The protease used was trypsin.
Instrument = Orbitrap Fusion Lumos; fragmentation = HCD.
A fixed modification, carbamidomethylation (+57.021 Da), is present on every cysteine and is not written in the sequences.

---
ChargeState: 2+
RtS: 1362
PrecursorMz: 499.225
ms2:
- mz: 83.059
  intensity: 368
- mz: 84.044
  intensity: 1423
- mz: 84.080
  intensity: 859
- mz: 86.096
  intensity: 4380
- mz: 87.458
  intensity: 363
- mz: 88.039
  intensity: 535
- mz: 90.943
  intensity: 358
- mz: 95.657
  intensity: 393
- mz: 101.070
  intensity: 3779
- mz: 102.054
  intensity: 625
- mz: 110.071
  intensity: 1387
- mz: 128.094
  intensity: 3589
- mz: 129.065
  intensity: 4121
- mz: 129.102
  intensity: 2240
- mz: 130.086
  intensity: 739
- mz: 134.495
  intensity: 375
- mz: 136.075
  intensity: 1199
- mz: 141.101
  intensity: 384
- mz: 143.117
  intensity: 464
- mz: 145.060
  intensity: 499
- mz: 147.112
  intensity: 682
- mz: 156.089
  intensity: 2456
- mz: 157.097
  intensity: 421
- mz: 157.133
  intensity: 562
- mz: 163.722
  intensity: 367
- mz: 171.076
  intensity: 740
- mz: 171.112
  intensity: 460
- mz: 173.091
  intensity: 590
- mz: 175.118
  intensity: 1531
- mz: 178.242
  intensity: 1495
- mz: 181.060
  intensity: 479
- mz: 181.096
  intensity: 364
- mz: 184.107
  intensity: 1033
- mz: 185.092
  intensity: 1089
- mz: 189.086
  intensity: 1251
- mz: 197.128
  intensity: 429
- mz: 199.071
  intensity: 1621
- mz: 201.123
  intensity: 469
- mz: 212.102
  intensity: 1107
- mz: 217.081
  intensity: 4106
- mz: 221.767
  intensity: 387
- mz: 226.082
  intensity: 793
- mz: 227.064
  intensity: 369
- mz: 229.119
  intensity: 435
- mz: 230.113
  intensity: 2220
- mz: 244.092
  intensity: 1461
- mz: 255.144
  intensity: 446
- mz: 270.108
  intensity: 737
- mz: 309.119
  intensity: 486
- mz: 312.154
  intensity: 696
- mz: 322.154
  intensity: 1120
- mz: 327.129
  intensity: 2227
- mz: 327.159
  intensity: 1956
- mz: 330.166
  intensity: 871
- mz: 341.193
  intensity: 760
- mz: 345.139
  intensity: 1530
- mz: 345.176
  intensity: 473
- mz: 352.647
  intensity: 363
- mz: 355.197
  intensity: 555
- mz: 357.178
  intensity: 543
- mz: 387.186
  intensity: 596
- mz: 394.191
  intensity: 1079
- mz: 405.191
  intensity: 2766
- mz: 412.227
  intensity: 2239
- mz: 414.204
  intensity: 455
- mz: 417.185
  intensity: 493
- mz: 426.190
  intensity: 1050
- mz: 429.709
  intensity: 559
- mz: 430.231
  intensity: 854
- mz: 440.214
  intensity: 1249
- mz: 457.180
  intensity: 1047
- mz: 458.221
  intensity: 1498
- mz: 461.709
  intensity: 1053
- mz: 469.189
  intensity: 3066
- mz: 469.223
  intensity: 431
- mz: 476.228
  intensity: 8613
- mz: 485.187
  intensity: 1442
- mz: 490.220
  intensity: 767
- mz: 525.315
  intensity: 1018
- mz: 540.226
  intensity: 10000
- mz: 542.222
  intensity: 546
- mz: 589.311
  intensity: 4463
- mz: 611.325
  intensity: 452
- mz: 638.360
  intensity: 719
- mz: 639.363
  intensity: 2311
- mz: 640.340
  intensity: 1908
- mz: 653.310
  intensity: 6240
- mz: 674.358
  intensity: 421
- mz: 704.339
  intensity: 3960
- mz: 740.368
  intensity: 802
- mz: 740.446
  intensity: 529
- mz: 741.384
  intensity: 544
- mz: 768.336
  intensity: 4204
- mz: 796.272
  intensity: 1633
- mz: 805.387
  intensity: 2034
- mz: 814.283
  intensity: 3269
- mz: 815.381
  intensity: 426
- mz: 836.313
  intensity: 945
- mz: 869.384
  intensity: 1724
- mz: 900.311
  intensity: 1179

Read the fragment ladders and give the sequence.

The precursor m/z of 499.225 at charge 2+ translates to a neutral mass of 996.435 Da.

y series, reading in from the C-terminus, initial value water plus a proton (19.018):
y1 175.118: +156.100 = R
y2 322.154: +147.036 = M(+15.99)
y3 469.189: +147.035 = M(+15.99)
y4 540.226: +71.037 = A
y5 653.310: +113.084 = L/I
y6 768.336: +115.026 = D
y7 869.384: +101.048 = T
From the final y ion to the whole peptide (MH+): 128.06 = a mass that would fit Q, or A + G

b ions, from the N-terminus, starting at a proton (1.007):
b ion 129.065: +128.058 = a mass that would fit Q, or A + G
b ion 230.113: +101.048 = T
b ion 345.139: +115.026 = D
b ion 458.221: +113.082 = L/I

From these steps alone: <128.058>TDLAM[+15.9949]M[+15.9949]R. I and L are not distinguished.

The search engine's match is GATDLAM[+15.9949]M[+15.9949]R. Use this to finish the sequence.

- GA: calculated 128.059, observed 128.058
The peptide's calculated mass is 996.437 Da.

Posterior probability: 99%
Annotation: 175.12 y1 | 322.15 y2 | 469.19 y3 | 540.23 y4 | 653.31 y5 | 327.16 y5 2+ | 768.34 y6 | 869.38 y7 | 129.07 b2 | 230.11 b3 | 345.14 b4 | 458.22 b5 | 405.19 y3-CH4SO | 476.23 y4-CH4SO | 589.31 y5-CH4SO | 704.34 y6-CH4SO | 805.39 y7-CH4SO | 426.19 y7-H2O 2+ | 461.71 y8-H2O 2+ | 212.10 b3-H2O | 327.13 b4-H2O | 440.21 b5-H2O | 101.07 a2 | 430.23 a5 | 490.22 precursor-H2O 2+ | 312.15 internal TDL-H2O | 330.17 internal TDL | 86.10 Imm-L/I | 88.04 Imm-D